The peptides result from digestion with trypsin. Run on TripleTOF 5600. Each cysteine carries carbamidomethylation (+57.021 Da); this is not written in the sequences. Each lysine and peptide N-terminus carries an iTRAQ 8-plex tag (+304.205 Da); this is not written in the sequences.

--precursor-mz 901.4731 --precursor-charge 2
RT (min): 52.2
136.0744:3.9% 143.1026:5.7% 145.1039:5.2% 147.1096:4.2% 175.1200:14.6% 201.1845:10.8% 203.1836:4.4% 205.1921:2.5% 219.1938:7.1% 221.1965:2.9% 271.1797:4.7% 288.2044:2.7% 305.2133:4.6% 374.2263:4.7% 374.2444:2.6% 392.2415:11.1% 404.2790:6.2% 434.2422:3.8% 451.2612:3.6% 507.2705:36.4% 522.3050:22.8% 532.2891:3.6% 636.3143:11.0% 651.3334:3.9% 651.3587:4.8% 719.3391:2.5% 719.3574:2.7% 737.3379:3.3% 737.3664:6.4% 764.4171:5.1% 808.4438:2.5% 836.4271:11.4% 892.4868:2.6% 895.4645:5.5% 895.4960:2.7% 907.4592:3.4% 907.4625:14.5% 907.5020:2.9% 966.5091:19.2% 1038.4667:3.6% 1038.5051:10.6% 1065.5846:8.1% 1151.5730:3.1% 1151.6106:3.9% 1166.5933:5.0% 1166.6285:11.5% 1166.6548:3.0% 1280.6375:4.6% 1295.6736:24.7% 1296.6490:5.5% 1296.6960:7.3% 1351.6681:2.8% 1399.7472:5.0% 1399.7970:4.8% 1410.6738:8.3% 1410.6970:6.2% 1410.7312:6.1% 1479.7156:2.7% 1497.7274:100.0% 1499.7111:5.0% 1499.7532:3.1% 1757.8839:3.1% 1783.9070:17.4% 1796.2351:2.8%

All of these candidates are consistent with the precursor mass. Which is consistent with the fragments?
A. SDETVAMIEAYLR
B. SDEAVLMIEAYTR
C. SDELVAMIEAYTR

Result: A, SDETVAMIEAYLR. The matched b and y ions number 22 for A, 7 for B and 7 for C.

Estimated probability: 99%
Ions assigned:
136.0744: imm Y
175.1200: y1
271.1797: y2-NH3
288.2044: y2
305.2133: cleaved tag
392.2415: b1
434.2422: y3-NH3
451.2612: y3
507.2705: b2
522.3050: y4
636.3143: b3
651.3587: y5
719.3574: b4-H2O
737.3664: b4
764.4171: y6
836.4271: b5
895.4645: y7
907.4625: b6
966.5091: y8
1038.5051: b7
1065.5846: y9
1151.6106: b8
1166.6285: y10
1280.6375: b9
1295.6736: y11
1351.6681: b10
1410.6970: y12